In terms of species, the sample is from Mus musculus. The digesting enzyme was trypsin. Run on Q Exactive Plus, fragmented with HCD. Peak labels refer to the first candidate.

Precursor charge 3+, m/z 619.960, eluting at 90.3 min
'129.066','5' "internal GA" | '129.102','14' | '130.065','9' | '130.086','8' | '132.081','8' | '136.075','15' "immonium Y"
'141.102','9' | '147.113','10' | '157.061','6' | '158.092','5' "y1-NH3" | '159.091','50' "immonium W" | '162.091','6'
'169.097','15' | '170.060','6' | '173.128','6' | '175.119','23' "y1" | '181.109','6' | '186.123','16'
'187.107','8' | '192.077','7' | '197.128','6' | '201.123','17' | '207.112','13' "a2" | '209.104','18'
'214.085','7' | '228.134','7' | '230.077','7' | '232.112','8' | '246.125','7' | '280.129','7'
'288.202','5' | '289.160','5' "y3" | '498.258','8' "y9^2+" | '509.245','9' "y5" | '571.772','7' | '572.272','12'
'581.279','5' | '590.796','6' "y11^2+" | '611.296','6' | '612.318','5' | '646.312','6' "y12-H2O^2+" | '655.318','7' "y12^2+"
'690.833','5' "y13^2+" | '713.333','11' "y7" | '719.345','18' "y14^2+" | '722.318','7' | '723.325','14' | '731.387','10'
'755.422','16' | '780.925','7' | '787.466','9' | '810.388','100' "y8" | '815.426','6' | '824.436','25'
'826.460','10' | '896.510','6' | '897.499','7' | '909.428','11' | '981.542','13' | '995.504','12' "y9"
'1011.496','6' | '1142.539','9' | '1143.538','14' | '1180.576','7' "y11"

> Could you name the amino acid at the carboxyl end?
Arginine, R.

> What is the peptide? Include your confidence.
FSWGAEGQK(cam)PGFGYGGR
Match confidence: fairly high, 90%
Not ruled out: nothing close

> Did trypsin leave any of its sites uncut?
The peptide contains none.

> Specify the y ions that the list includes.
y1, y3, y5, y7, y8, y9, y11, y12, y13 and y14.

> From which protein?
Isoform 4 of Myelin basic protein (Mbp, P04370-4), residues 138 to 154; number of other genes with the same peptide: 1.

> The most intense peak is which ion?
The identity of the m/z 810.388 peak is y8: the last 8 residues (PGFGYGGR), charge 1+.